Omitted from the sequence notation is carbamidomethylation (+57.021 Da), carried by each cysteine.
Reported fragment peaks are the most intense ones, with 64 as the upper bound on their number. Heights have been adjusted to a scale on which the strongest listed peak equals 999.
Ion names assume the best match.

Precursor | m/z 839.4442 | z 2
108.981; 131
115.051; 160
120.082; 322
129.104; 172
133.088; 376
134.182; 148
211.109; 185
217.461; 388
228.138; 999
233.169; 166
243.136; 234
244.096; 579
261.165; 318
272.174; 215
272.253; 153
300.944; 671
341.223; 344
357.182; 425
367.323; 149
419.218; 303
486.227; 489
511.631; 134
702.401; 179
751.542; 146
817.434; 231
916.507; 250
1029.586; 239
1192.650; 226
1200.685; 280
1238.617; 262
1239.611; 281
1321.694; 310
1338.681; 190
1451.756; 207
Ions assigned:
244.10	b2
486.23	b4
357.18	b3
120.08	F immonium
1321.69	y11
916.51	y8
1029.59	y9
817.43	y7
1192.65	y10
702.40	y6
129.10	y1-H2O
115.05	b1
Putative peptide: (+43.01)-AELEYLVDFSAHLK
Confidence: fairly high, 85%
PTMs: carbamylation on the N-terminus; Matched intensity: 36%; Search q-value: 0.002; Protein: Ornithine carbamoyltransferase (argF, A0AAW8R9Z6); Residues: 20-33; Measured neutral mass: 1676.874 Da; Order not fixed by the main ion series: F9-K14

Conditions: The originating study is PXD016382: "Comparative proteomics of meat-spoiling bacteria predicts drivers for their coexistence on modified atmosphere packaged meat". Recorded for this sample: material: bacterial cells; medium: meat simulation medium; time: exponential growth phase. Digestion: trypsin. How were the spectra acquired? On Q Exactive HF-X, using HCD.